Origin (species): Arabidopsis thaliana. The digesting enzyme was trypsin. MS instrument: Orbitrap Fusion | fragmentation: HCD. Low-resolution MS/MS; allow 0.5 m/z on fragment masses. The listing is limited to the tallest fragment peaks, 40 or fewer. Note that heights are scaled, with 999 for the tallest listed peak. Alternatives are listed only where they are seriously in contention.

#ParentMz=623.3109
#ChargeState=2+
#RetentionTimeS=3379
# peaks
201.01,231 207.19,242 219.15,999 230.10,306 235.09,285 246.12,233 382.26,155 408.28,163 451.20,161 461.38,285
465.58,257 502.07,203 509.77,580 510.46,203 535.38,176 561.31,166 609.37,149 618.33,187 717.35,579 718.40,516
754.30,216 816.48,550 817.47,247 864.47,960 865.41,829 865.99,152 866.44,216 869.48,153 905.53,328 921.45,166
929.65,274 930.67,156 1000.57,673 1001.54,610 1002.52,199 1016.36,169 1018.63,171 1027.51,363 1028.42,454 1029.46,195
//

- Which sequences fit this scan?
  KFVADGVFYAE
Match confidence: very strong, 99%

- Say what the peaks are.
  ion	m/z
y2-18	201.01
y2	219.15
y3	382.26
b5	561.31
b6	618.33
b7	717.35
b8	864.47
b9	1027.51